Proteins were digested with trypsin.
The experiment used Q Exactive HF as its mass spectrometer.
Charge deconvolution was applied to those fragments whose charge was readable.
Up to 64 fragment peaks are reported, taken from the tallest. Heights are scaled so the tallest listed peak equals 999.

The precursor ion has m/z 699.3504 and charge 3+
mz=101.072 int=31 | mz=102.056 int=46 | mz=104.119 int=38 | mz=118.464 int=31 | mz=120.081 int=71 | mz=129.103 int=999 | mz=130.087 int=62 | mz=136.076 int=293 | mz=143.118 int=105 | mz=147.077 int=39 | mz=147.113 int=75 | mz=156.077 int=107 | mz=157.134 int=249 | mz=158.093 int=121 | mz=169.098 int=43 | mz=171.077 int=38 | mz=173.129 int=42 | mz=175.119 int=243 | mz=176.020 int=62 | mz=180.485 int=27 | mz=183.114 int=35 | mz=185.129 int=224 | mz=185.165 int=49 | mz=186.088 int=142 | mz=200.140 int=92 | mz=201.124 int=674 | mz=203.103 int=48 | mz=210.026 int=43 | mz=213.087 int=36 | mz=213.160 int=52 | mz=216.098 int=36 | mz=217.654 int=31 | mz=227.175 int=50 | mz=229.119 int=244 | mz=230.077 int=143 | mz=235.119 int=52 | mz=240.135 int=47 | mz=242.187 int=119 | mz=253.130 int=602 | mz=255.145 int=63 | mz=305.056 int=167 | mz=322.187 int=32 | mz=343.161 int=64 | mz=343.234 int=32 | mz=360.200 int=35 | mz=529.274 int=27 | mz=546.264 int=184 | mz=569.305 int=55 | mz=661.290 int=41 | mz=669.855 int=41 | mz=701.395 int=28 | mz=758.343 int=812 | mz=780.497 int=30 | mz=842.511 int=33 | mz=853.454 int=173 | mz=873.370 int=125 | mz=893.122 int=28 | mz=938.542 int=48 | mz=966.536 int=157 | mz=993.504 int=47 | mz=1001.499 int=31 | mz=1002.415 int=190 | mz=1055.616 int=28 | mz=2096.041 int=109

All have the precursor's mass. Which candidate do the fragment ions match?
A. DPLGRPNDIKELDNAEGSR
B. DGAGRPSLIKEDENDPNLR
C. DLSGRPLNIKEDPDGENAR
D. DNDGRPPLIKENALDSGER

Selected: C, DLSGRPLNIKEDPDGENAR. b and y ions with a match: 2 for A, 1 for B, 12 for C and 2 for D.

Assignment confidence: 0.99
Labelled peaks:
758.343,y7
201.124,a2
229.119,b2
175.119,y1
1002.415,y9
546.264,y5
853.454,b8
966.536,b9
873.370,y8
158.093,y1-NH3
2096.041,prec
938.542,a9
102.056,imm E
669.855,b12²⁺
661.290,y6
360.200,y3
529.274,b5